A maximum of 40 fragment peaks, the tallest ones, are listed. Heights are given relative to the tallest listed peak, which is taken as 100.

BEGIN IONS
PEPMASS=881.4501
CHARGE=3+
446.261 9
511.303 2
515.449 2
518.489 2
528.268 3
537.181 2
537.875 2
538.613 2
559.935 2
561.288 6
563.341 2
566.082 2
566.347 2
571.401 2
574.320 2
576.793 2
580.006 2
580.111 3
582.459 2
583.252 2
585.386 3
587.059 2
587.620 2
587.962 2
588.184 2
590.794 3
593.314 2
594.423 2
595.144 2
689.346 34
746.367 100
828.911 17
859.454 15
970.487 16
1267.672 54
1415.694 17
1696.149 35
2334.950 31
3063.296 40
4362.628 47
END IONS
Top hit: VERPNPQYAVLMQEQLGGAN(+0.98)GELK (90%)
Mods: deamidation on N20 | Elemental formula: C114H184N32O38S | Explained intensity: 49% | Bond coverage: 7 of 23 | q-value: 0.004 | Species: Clostridioides difficile | Order taken from the database: V1-A9, V10-L11, M12-Q15, G18-A19, G21-K24
Peak assignments:
- y(8), 746.367
- b(11), 1267.672
- y(7), 689.346
- y(10)-NH3, 970.487
- y(9), 859.454
- y(4), 446.261
- y(5), 561.288
- b(9)^2, 528.268

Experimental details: The sample is from Clostridioides difficile 630. Recorded for this sample: strain: 630; method: 15N metabolic labelling; ZIC-HILIC fractionation; nanoLC FT-ICR MS/MS. The protease used was trypsin.